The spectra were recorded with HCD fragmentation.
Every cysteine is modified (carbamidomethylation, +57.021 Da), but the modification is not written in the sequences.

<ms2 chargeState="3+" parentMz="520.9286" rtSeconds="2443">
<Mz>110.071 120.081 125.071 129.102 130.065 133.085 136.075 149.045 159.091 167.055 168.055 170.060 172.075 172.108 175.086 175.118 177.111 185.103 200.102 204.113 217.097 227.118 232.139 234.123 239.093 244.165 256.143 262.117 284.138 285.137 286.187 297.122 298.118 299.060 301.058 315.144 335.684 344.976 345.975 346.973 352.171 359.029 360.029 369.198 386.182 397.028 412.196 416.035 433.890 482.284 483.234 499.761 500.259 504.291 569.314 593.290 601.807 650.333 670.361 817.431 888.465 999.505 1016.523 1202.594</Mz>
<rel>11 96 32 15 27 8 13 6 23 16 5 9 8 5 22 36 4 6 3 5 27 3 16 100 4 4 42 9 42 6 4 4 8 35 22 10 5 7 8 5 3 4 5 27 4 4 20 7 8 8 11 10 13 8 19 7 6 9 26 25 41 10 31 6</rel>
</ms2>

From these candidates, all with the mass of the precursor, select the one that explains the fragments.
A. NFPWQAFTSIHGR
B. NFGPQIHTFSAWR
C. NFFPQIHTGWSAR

Option A, NFPWQAFTSIHGR. Matched b and y ions per candidate: 15 for A, 3 for B and 3 for C.

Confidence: 99%
Annotated peaks:
| m/z | ion |
|---|---|
| 175.118 | y1+ |
| 232.139 | y2+ |
| 369.198 | y3+ |
| 185.103 | y3++ |
| 482.284 | y4+ |
| 569.314 | y5+ |
| 670.361 | y6+ |
| 335.684 | y6++ |
| 817.431 | y7+ |
| 888.465 | y8+ |
| 1016.523 | y9+ |
| 1202.594 | y10+ |
| 601.807 | y10++ |
| 650.333 | y11++ |
| 433.890 | y11+++ |
| 262.117 | b2+ |
| 352.171 | y3-NH3+ |
| 999.505 | y9-NH3+ |
| 499.761 | y9-H2O++ |
| 593.290 | y10-NH3++ |
| 234.123 | a2+ |
| 172.108 | int(QA-CO) |
| 200.102 | int(QA) |
| 256.143 | int(PW-CO) |
| 284.138 | int(PW) |
| 315.144 | int(WQ) |
| 386.182 | int(WQA) |
| 412.196 | int(PWQ) |
| 483.234 | int(PWQA) |
| 110.071 | Imm-H |
| 120.081 | Imm-F |
| 159.091 | Imm-W |